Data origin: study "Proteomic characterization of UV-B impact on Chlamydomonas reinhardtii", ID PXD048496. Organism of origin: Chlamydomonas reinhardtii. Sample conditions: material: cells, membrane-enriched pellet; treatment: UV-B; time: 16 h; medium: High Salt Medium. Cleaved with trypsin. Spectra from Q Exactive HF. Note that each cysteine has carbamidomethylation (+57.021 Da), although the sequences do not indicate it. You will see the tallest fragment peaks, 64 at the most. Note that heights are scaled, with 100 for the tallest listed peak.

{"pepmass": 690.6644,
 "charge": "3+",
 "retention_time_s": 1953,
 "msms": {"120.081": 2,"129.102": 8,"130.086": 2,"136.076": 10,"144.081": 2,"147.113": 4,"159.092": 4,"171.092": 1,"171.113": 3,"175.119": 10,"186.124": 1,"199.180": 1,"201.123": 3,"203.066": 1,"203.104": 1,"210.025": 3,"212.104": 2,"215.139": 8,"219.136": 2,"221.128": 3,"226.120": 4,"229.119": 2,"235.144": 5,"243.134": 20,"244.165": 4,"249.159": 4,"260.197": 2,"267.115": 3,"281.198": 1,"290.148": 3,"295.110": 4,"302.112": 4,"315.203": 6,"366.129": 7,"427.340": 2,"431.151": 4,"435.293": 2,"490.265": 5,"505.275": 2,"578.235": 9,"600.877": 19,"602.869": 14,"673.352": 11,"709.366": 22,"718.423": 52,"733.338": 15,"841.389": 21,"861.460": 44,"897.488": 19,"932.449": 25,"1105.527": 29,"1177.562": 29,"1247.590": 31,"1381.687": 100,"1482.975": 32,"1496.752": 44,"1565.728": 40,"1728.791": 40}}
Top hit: LEVYGSSSAAEDGKWSIDR
Reliability: 0.99
Alternatives: none
Modified residues: none
Formula: C89H136N24O33
Error: +0.6 ppm
Explained intensity: 33%
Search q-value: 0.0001
Species: Chlamydomonas reinhardtii
Measured neutral mass: 2068.971 Da
Fragment ions: y7 861.46, y15 1565.73, y16 1728.79, y11 1247.59, y9 1105.53, b2 243.13, y1 175.12, immonium Y 136.08, a2 215.14, y4 490.27, immonium W 159.09, y2 290.15, b4 505.28